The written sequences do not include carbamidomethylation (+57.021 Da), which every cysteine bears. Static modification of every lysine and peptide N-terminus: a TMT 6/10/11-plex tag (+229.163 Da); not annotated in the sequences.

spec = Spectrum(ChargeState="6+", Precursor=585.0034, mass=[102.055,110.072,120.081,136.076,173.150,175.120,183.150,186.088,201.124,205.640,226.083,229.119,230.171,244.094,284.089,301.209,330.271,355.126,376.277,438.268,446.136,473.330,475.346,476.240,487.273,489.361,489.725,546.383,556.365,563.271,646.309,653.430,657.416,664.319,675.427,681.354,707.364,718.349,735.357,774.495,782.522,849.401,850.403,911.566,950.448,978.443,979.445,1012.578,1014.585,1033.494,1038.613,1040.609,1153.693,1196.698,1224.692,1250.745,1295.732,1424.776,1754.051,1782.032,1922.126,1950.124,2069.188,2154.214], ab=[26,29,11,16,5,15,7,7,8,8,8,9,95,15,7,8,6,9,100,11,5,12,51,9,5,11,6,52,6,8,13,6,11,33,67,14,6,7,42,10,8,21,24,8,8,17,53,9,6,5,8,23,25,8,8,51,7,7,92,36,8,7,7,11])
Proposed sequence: AHQDKWAEKPAFGTPLEEHLKR
Match probability: 99%
Elemental formula: C149[13C]16H258N38[15N]4O41
Theoretical neutral mass: 3503.9813 Da
Share of listed intensity explained: 34%
Bond coverage: 16 of 21
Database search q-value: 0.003
Protein's organism: Homo sapiens
Observed mass: 3503.977 Da
Order not fixed by the main ion series: Q3-D4, P10-A11, F12-G13, H19-K21
Ions assigned:
ion	m/z
E immonium	102.055
H immonium	110.072
F immonium	120.081
y1	175.120
cleaved tag	230.171
b1	301.209
b2	438.268
b4	681.354
y4	782.522
y5	911.566
b5	1038.613
y6	1040.609
y7	1153.693
a6	1196.698
b6	1224.692
y8	1250.745
b7	1295.732
b8	1424.776
b9	1782.032
a11	1922.126
b11	1950.124
b13	2154.214

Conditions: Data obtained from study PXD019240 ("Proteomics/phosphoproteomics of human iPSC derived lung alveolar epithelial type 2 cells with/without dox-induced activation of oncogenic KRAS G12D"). Source organism: Homo sapiens. Recorded for this sample: strain: iPSC line with NKX2-1 GFP and SFTPC tdTomato reporters; material: iPSC-derived alveolar epithelial type 2 cells; genotype: doxycycline-inducible KRAS G12D in AAVS1; extract: whole proteome; tmt mix: doxycycline vs vehicle. The enzyme used for digestion was trypsin. Mass spectrometer: Q Exactive HF-X. Multiply charged fragments may be listed at their singly charged m/z, since the data were charge-deconvoluted.